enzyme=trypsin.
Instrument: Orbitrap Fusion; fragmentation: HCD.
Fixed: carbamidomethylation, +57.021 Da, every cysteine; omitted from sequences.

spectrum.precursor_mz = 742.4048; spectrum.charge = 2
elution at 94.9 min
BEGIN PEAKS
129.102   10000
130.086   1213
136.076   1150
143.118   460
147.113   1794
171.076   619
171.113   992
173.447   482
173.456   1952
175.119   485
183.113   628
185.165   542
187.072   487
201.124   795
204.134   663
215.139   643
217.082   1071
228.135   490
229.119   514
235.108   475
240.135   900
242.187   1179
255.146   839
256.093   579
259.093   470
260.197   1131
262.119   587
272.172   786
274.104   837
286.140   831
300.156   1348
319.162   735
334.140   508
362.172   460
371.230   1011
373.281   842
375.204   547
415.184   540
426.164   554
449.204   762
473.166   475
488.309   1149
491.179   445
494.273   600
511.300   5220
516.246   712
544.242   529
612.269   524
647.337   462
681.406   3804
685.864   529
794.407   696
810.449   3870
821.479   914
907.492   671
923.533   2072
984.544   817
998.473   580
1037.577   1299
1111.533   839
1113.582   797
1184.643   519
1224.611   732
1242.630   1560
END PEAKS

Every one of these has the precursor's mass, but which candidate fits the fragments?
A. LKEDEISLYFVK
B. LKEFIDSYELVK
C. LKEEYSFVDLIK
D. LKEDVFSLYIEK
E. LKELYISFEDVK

Answer: C

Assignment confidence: 99%
Assigned peaks:
147.11  y1
260.20  y2
373.28  y3
488.31  y4
821.48  y7
984.54  y8
1113.58  y9
1242.63  y10
685.86  y11^2
242.19  b2
371.23  b3
1111.53  b9
1224.61  b10
129.10  y1-18
130.09  y1-17
362.17  int(FVD)
449.20  int(SFVD)
136.08  imm Y